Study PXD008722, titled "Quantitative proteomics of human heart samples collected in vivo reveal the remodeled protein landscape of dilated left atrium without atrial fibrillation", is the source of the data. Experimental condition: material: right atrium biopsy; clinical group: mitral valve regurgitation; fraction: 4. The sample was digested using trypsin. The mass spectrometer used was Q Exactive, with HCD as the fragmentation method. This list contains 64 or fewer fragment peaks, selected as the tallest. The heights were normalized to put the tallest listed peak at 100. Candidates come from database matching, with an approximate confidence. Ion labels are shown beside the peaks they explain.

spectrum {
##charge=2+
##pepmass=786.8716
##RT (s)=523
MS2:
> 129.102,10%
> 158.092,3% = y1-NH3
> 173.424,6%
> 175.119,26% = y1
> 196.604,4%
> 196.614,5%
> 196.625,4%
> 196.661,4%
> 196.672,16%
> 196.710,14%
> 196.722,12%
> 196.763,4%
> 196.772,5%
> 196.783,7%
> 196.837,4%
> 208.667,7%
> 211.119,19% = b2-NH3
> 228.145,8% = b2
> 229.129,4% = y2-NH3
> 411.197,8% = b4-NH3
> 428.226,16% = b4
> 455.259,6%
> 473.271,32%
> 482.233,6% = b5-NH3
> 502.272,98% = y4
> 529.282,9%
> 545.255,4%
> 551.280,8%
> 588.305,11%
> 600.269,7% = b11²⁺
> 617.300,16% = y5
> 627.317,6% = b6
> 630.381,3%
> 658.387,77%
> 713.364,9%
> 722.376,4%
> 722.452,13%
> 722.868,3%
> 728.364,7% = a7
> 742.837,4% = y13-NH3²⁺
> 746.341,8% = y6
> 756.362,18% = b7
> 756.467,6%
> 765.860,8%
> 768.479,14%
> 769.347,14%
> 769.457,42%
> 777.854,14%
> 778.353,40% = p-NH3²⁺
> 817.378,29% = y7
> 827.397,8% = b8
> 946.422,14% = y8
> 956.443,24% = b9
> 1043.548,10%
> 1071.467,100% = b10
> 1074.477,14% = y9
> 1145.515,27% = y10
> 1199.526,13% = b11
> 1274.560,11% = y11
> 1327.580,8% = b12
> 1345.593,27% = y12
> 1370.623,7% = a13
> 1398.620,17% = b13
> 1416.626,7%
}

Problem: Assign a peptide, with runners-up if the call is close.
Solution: ARAEAQEAEDQQAR
P(correct): 99%

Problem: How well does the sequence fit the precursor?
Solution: Calculated m/z: 786.8717; error: -0.1 ppm.

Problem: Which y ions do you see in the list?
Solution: y1, y4, y5, y6, y7, y8, y9, y10, y11 and y12.

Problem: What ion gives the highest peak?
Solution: The peak at m/z 1071.467 comes from b10, that is, the first 10 residues (ARAEAQEAED), charge 1+.